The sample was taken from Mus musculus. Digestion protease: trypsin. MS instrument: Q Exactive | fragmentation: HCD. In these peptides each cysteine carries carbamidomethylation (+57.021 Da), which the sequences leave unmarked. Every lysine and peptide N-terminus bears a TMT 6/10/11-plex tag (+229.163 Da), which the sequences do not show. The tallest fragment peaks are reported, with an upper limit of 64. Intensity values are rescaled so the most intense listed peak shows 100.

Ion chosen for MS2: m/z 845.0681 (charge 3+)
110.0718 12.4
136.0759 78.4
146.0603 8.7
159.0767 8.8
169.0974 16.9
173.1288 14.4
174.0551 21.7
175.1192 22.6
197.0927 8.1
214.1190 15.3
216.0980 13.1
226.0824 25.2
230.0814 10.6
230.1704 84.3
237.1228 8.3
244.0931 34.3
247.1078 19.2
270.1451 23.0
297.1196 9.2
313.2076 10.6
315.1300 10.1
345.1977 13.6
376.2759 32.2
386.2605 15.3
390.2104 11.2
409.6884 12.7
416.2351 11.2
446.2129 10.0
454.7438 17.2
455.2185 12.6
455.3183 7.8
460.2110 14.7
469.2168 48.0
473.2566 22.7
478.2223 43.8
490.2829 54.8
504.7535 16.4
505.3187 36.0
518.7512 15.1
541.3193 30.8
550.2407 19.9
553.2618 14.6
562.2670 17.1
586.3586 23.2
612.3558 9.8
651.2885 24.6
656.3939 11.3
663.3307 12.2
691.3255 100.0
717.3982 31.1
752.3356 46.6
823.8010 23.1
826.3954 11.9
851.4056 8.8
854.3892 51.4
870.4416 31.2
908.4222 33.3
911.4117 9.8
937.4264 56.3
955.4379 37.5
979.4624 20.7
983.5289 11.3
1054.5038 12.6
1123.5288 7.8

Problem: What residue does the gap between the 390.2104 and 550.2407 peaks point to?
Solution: The difference is 160.0303, which corresponds to cysteine (C) with carbamidomethylation, residue mass 160.0306.

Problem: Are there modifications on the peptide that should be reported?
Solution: Yes - dioxidation on W4.

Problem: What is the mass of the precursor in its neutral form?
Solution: The calculation (m/z − 1.00728) × 3 returns 2532.182 Da.

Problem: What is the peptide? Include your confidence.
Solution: DAGW(diox)YTVSAVNEAGVTTCNTR
Assignment confidence: 0.90

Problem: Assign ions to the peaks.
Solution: imm Y = 136.0759, y1 = 175.1192, tag ion = 230.1704, internal NEA-H2O = 297.1196, internal NEA = 315.1300, b1 = 345.1977, y3 = 390.2104, b2 = 416.2351, b3 = 473.2566, y4 = 550.2407, y5 = 651.2885, a4 = 663.3307, b4 = 691.3255, y6 = 752.3356, a5 = 826.3954, y7 = 851.4056, b5 = 854.3892, y8 = 908.4222, b6-H2O = 937.4264, b6 = 955.4379, y9 = 979.4624, b7 = 1054.5038, b8-H2O = 1123.5288

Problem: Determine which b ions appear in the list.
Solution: b1, b2, b3, b4, b5, b6 and b7.